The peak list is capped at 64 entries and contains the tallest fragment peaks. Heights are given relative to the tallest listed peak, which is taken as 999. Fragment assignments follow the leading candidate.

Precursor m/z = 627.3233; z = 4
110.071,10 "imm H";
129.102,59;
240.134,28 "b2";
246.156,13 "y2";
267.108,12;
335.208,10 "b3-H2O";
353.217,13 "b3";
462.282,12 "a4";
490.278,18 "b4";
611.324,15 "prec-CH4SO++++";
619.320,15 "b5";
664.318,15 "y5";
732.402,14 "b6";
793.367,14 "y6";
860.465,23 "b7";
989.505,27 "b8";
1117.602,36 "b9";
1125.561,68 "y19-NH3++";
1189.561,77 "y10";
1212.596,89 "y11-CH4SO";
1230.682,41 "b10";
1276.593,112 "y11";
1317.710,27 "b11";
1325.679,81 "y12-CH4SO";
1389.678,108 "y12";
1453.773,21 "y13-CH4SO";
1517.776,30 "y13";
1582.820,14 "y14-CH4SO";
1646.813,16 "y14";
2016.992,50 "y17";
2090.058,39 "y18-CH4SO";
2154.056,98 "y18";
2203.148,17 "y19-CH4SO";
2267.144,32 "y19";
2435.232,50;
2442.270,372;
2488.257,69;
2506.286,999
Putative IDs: {"(pyro)-QKLHELQEKLSPLGEEM(ox)RDRA": "99%"}
Molecular formula: C106H176N32O36S
Monoisotopic mass: 2505.2646 Da
Precursor mass error: -0.2 ppm
Protein match: Apolipoprotein A-I (APOA1, P02647)
Residues: 156-176
Order taken from the database: Q1-K2, P12-E15, M17-D19, R20-A21

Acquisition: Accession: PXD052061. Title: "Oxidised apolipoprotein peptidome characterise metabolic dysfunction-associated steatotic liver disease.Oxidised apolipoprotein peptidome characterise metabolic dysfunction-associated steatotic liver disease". Species of origin: Homo sapiens. Experimental condition: material: serum. Measurement was carried out with no protease digestion. Instrument used: Q Exactive.